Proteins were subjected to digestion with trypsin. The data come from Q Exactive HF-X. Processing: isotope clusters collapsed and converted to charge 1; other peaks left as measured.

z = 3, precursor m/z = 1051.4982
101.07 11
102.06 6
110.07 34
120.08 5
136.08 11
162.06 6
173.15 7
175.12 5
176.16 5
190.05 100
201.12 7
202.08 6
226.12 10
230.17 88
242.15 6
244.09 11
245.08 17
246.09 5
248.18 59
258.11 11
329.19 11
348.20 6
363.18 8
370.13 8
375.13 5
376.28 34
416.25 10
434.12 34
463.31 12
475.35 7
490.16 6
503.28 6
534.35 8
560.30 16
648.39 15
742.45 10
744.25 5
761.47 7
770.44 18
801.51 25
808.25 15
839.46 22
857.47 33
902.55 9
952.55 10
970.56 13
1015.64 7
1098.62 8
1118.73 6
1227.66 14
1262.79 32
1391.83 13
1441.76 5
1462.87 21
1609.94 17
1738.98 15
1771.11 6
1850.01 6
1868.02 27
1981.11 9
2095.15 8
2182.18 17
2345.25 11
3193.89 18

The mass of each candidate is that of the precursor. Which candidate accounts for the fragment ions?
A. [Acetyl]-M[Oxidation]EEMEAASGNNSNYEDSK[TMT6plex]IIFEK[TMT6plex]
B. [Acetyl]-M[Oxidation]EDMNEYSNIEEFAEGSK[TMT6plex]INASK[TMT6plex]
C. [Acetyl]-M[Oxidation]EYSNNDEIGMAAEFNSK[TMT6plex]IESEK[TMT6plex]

B = [Acetyl]-M[Oxidation]EDMNEYSNIEEFAEGSK[TMT6plex]INASK[TMT6plex].

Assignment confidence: almost certain, 99%
Peak labels: 102.06 is imm(E), 120.08 is imm(F), 136.08 is imm(Y), 162.06 is a1, 190.05 is b1, 202.08 is int SN, 230.17 is cleaved tag, 244.09 is int NE, 245.08 is int ED, 246.09 is int MN, 258.11 is int AEG, 370.13 is b3-64, 375.13 is int MNE, 376.28 is y1, 434.12 is b3, 463.31 is y2, 490.16 is int EDMN, 534.35 is y3, 648.39 is y4, 744.25 is b6-64, 761.47 is y5, 808.25 is b6, 1118.73 is y6, 1262.79 is y8, 1391.83 is y9, 1462.87 is y10, 1609.94 is y11, 1738.98 is y12, 1850.01 is y13-18, 1868.02 is y13, 1981.11 is y14, 2095.15 is y15, 2182.18 is y16, 2345.25 is y17